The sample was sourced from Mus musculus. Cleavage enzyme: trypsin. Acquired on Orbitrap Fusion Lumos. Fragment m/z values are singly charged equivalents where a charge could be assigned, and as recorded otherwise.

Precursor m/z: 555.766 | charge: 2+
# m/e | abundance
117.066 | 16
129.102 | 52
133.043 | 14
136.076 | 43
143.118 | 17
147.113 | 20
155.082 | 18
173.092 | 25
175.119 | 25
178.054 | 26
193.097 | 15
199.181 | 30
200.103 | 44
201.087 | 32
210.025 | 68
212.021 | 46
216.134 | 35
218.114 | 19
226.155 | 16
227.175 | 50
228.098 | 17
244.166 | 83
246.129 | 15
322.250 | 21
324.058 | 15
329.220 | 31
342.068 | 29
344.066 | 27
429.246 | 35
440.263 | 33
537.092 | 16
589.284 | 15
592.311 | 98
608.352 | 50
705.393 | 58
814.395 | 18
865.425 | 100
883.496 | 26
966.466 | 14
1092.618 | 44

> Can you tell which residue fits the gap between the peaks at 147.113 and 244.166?
Spacing 97.053 -> proline (P), residue mass 97.053.

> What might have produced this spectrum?
1. [Carbamidomethyl]-STC[Carbamidomethyl]IYGGAPK | high, 85%

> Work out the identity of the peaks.
a1 at 117.066; y1-H2O at 129.102; imm(C(cam)) at 133.043; imm(Y) at 136.076; y1 at 147.113; a2 at 218.114; y2-H2O at 226.155; b2-H2O at 228.098; y2 at 244.166; y5 at 429.246; y6 at 592.311; y7 at 705.393; y8 at 865.425; y9 at 966.466